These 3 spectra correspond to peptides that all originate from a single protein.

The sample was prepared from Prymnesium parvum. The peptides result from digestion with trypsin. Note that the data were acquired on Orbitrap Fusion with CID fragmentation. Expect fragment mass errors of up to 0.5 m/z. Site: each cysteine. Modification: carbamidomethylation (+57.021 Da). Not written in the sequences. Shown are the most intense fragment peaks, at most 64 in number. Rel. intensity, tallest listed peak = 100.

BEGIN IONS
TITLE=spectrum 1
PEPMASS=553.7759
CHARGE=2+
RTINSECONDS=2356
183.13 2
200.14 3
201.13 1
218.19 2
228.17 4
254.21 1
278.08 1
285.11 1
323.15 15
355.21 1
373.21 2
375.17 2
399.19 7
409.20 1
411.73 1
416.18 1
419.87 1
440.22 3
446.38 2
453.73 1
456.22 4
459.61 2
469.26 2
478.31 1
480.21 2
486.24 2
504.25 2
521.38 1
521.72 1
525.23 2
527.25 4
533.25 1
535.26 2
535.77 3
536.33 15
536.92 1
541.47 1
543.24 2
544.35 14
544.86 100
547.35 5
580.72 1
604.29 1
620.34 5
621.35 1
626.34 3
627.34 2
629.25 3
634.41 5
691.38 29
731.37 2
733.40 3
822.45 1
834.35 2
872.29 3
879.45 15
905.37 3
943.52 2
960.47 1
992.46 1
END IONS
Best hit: QVGMGSTDIAK
Estimated probability: 0.99
Identified fragments: 544.86 [precursor-H2O²⁺], 691.38 [y7], 879.45 [y9], 399.19 [b4-NH3], 547.35 [y5], 634.41 [y6], 228.17 [b2], 456.22 [b5-NH3], 440.22 [y9²⁺], 218.19 [y2], 446.38 [y4]

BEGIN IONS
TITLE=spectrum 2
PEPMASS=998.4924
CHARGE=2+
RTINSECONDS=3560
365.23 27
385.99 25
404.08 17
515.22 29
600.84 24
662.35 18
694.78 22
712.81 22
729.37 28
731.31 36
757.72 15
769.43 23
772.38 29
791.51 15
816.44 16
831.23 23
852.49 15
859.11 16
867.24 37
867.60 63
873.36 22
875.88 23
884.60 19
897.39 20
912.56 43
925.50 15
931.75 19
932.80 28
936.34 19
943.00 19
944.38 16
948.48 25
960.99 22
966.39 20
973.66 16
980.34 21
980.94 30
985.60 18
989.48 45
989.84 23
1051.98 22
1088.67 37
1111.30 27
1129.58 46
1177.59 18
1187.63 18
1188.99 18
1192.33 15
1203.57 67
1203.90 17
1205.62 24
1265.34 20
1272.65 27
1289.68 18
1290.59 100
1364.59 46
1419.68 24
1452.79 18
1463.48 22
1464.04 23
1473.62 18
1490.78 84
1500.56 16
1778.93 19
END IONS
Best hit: TAGYIAESDNKDVVESVAK
Estimated probability: 0.99
Identified fragments: 1290.59 [y12], 1490.78 [y14], 1203.57 [y11], 1364.59 [b13], 989.48 [precursor-H2O²⁺], 912.56 [y17²⁺], 1088.67 [y10], 731.31 [y7], 515.22 [y5-H2O], 365.23 [a4], 1272.65 [y12-H2O], 1419.68 [y13], 1778.93 [b17], 404.08 [y4], 925.50 [b18²⁺]

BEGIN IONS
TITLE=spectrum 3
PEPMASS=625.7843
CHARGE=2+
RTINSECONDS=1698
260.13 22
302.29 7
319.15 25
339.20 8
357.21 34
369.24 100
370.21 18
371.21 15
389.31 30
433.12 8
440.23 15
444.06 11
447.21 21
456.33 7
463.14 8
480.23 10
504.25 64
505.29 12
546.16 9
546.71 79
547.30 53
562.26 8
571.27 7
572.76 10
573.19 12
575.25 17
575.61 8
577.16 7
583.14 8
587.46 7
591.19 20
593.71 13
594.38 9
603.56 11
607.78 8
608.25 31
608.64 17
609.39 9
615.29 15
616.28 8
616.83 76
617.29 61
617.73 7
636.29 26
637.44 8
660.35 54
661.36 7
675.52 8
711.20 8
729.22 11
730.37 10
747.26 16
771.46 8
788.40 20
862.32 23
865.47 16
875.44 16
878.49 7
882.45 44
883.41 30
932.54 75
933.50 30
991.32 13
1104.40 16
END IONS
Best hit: TGCGSQGVDEIK
Estimated probability: 0.99
Identified fragments: 546.71 [y10²⁺], 616.83 [precursor-H2O²⁺], 932.54 [y9], 504.25 [y4], 660.35 [y6], 389.31 [y3], 933.50 [y9 iso1], 319.15 [b3], 862.32 [b9], 260.13 [y2], 788.40 [y7], 591.19 [b6], 575.25 [y11²⁺], 747.26 [b8], 1104.40 [b11], 875.44 [y8], 991.32 [b10], 573.19 [b6-H2O], 505.29 [y4 iso1], 729.22 [b8-H2O], 463.14 [b5], 661.36 [y6 iso1]

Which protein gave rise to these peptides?
cGMP-dependent protein kinase (AB1Y20_020340, A0AB34JUU7).

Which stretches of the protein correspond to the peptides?
QVGMGSTDIAK (172-182), TGCGSQGVDEIK (883-894), TAGYIAESDNKDVVESVAK (936-954).

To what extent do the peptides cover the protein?
Of 984 residues, they cover 42 (4%).